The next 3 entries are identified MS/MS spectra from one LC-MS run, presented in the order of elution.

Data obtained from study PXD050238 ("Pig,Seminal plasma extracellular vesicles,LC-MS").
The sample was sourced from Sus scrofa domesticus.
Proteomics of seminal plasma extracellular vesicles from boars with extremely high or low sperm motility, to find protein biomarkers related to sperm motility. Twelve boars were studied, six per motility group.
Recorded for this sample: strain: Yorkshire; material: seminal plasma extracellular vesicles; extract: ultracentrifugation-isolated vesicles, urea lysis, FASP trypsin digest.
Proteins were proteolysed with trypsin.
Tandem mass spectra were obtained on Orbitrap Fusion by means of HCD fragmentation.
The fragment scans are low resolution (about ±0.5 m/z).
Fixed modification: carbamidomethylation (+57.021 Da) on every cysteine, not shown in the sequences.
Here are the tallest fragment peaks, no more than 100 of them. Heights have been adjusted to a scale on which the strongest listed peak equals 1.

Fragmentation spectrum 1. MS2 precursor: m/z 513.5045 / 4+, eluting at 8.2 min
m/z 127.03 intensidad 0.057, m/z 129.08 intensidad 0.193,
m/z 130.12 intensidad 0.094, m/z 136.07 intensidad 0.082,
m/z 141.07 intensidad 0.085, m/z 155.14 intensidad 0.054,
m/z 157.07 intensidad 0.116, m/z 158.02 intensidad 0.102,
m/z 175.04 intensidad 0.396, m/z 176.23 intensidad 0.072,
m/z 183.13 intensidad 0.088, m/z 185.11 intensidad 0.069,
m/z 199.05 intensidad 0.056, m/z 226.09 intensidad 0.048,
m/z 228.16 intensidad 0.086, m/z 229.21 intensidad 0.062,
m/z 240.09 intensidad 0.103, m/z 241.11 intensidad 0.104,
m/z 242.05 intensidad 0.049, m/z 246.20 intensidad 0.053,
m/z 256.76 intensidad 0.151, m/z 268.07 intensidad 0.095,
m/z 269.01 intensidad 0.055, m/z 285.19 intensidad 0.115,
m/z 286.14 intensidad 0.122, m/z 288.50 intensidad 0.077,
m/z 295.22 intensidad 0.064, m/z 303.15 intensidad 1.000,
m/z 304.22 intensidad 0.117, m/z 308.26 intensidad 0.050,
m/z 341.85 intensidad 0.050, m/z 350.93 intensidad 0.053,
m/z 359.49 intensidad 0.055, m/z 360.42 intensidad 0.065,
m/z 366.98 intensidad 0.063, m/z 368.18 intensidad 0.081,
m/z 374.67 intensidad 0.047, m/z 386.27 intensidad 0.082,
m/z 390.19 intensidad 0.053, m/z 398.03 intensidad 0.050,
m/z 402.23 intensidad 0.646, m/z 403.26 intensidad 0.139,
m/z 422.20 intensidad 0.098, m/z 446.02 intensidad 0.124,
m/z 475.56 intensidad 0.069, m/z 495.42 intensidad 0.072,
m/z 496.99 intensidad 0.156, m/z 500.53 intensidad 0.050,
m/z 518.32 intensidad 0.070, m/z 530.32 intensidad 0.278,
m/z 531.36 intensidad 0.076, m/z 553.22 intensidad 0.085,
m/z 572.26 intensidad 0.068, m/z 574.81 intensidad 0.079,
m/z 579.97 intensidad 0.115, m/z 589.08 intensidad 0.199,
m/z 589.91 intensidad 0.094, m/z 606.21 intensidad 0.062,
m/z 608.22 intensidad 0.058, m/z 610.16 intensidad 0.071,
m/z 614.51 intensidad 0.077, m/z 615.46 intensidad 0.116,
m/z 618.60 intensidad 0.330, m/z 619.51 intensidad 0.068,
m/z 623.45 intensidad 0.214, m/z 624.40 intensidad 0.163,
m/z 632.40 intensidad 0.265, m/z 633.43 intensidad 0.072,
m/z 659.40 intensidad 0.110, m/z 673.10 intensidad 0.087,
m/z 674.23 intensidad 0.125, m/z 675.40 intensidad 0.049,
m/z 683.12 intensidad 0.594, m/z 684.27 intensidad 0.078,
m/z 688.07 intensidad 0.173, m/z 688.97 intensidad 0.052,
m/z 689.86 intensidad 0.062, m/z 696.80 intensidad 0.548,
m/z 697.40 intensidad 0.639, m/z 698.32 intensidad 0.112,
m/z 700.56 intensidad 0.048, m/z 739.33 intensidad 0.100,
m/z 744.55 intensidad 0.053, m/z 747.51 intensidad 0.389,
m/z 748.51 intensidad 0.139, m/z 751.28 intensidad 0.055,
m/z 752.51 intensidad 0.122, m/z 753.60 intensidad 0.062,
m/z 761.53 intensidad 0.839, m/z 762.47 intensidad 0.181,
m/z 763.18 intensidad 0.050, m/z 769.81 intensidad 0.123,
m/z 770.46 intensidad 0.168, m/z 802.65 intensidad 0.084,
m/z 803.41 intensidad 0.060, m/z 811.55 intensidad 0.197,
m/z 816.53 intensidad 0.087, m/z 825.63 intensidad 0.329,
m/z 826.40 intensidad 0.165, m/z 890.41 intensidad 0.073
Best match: RQTEGTYRPSSEEQVGAR (99%)
Share of listed intensity explained: 45%; Protein's organism: Sus scrofa
Peak identities: {"175.04": "y1", "246.20": "y2", "303.15": "y3", "402.23": "y4", "659.40": "y6", "689.86": "y12(2+)", "285.19": "b2", "386.27": "b3", "572.26": "b5", "589.08": "b10(2+)", "696.80": "b12(2+)", "761.53": "b13(2+)", "825.63": "b14(2+)", "157.07": "y1-H2O", "228.16": "y2-H2O", "286.14": "y3-NH3", "770.46": "y7-H2O", "268.07": "b2-NH3", "368.18": "b3-H2O", "623.45": "b11-H2O(2+)", "752.51": "b13-H2O(2+)", "816.53": "b14-H2O(2+)", "129.08": "a1", "530.32": "y5 or y10(2+)", "632.40": "b11(2+) or y17(3+)", "136.07": "immonium Y", "403.26": "y4 13C"}

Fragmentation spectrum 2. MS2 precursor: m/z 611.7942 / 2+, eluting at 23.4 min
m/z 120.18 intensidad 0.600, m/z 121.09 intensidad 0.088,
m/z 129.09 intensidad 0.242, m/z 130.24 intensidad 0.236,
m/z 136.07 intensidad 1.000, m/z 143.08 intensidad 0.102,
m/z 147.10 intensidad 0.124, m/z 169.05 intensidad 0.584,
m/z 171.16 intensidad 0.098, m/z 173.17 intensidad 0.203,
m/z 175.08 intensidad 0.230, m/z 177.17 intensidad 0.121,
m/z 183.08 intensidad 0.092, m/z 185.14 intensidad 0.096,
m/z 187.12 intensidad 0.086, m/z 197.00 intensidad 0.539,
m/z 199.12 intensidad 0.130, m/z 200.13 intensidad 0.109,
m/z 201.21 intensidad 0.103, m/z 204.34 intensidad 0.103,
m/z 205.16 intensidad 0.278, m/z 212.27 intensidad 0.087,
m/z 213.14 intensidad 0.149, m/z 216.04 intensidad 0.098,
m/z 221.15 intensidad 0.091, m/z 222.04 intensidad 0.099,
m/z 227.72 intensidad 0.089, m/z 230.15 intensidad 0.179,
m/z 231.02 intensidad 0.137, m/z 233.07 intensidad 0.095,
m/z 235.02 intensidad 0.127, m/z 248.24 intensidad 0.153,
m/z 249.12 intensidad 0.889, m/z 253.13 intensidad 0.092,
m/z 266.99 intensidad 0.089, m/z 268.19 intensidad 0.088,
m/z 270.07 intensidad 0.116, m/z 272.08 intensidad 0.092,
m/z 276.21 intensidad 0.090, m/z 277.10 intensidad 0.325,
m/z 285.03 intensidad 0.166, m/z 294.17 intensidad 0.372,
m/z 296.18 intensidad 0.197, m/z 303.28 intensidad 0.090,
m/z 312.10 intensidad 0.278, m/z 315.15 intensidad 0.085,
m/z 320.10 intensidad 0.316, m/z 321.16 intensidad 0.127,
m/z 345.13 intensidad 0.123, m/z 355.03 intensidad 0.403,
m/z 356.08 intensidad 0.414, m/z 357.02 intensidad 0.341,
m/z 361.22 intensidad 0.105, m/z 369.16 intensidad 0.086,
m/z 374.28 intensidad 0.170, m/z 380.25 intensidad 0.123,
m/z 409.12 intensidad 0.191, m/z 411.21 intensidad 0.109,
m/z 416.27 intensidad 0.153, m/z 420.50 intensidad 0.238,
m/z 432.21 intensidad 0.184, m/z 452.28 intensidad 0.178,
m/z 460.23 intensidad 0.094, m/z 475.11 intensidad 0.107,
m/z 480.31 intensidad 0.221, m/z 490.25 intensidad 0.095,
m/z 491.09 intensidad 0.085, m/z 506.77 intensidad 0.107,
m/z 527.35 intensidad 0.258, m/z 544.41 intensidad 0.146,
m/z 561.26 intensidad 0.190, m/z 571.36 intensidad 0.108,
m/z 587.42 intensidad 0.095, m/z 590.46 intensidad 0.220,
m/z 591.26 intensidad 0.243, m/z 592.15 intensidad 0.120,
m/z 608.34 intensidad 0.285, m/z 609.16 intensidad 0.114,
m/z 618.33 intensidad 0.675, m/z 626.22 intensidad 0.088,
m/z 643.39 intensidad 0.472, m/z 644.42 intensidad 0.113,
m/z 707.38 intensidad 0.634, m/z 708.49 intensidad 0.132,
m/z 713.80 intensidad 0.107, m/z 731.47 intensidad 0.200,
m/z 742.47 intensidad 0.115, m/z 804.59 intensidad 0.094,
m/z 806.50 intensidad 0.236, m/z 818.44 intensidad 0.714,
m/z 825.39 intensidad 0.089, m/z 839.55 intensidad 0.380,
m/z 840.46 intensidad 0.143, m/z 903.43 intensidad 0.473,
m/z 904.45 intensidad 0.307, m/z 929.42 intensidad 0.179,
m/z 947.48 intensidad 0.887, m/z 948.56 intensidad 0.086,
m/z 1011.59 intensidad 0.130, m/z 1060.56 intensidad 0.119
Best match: FGDPVVQADM(+15.99)K (99%)
Share of listed intensity explained: 24%
Peak identities: {"147.10": "y1", "294.17": "y2", "409.12": "y3", "480.31": "y4", "608.34": "y5", "707.38": "y6", "806.50": "y7", "903.43": "y8", "452.28": "y8(2+)", "205.16": "b2", "320.10": "b3", "929.42": "b9", "129.09": "y1-H2O", "276.21": "y2-H2O", "277.10": "y2-NH3", "591.26": "y5-NH3", "187.12": "b2-H2O", "177.17": "a2", "592.15": "y5-NH3 13C", "609.16": "y5 13C", "708.49": "y6 13C", "904.45": "y8 13C"}

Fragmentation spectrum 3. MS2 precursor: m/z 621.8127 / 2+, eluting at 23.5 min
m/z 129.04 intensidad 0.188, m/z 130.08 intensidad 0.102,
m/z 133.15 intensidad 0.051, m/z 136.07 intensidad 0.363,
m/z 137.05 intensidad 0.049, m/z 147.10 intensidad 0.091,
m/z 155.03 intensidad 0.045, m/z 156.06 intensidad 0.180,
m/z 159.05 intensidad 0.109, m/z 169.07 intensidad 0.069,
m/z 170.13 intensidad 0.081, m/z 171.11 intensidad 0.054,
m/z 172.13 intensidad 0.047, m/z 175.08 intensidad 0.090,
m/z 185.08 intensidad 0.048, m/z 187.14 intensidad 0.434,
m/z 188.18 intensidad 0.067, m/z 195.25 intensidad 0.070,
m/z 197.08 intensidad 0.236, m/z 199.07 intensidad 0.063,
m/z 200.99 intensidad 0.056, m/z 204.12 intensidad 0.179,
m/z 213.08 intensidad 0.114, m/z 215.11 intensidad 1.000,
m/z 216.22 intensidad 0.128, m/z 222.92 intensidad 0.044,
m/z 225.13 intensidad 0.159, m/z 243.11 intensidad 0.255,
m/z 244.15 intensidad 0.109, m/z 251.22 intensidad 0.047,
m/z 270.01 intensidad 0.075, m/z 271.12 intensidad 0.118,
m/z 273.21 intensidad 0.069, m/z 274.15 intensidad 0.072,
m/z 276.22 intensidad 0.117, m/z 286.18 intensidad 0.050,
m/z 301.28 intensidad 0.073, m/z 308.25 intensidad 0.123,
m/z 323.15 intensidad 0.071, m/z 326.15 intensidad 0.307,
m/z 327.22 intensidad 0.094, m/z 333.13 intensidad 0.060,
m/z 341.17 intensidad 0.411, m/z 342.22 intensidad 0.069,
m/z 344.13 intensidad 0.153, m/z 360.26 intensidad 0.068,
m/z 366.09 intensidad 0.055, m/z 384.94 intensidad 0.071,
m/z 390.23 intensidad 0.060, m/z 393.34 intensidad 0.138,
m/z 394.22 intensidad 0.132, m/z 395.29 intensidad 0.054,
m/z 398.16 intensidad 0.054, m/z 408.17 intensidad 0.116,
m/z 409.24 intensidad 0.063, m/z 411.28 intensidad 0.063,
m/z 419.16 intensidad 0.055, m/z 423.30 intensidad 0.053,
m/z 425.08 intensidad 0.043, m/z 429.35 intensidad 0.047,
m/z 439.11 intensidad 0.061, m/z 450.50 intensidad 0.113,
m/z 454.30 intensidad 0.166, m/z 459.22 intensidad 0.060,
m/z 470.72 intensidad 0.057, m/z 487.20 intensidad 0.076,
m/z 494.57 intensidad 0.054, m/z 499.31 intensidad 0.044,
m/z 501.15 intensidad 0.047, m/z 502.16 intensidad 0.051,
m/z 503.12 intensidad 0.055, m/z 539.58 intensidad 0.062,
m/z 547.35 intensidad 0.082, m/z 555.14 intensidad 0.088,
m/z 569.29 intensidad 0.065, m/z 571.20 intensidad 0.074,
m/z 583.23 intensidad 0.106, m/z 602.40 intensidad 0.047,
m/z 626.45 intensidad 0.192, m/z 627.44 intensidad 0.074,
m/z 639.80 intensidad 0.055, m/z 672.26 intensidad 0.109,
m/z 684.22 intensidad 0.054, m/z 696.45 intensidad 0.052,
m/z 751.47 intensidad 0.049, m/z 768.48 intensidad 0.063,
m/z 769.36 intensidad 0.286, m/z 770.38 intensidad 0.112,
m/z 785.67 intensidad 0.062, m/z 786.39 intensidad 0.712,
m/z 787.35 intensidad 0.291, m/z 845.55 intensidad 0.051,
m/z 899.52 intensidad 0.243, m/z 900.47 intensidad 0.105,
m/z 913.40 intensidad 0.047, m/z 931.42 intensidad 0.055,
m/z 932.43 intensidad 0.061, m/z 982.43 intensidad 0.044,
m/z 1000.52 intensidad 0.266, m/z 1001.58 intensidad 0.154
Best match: EITICGDLHGK (99%)
Share of listed intensity explained: 51%; Protein's organism: Sus scrofa
Peak identities: {"147.10": "y1", "204.12": "y2", "341.17": "y3", "454.30": "y4", "569.29": "y5", "626.45": "y6", "786.39": "y7", "899.52": "y8", "450.50": "y8(2+)", "1000.52": "y9", "243.11": "b2", "344.13": "b3", "129.04": "y1-H2O", "187.14": "y2-NH3", "769.36": "y7-NH3", "982.43": "y9-H2O", "225.13": "b2-H2O", "326.15": "b3-H2O", "215.11": "a2", "429.35": "a4", "627.44": "y6 13C", "770.38": "y7-NH3 13C", "787.35": "y7 13C", "900.47": "y8 13C", "1001.58": "y9 13C"}